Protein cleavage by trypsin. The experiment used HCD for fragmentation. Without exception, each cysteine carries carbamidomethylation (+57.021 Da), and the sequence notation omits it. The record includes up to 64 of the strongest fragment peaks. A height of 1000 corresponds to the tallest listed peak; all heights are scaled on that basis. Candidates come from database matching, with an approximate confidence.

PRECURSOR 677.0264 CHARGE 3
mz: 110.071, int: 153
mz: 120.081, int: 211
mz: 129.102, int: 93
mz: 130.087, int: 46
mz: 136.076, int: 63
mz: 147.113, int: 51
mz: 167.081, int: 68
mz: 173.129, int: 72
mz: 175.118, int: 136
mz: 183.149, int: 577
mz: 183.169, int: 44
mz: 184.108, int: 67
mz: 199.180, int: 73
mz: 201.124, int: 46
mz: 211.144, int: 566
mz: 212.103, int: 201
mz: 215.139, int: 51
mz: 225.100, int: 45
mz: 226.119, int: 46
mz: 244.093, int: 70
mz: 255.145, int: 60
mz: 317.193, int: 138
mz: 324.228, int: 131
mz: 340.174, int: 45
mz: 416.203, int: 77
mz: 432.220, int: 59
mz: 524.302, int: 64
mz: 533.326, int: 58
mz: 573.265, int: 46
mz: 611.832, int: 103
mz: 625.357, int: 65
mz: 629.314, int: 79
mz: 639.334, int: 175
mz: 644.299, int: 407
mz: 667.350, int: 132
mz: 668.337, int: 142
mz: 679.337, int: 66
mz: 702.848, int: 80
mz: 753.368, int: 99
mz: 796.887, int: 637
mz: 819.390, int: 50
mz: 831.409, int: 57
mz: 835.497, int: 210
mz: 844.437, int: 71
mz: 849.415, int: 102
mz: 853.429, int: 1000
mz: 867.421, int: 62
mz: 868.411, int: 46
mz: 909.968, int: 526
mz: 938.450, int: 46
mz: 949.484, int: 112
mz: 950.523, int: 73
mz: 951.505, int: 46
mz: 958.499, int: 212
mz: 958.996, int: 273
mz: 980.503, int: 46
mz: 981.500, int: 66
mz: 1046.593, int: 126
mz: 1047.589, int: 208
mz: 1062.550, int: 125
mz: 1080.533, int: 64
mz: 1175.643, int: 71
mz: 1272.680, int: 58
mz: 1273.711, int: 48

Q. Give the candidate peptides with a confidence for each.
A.
1) IPILSTFLTARGDPDDAAR (confident, 99%)

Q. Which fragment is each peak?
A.
imm(F)	120.081
LS-CO internal	173.129
y1	175.118
a2	183.149
LS internal	201.124
b2	211.144
LT internal	215.139
y3	317.193
b3	324.228
y4	432.220
y12++	629.314
y18+++	639.334
y6	644.299
y13++	702.848
y14++	753.368
y15++	796.887
y16++	853.429
y17++	909.968
y18-H2O++	949.484
y18++	958.499
y18++ isotope	958.996
Probable co-eluting peptide: TPAPSPQTSLPNPITYLTK/3 at m/z 676.03, with y1 147.113, y5 625.357, b7 679.337, y7 835.497, b9 867.421, b10 980.503, y9 1046.593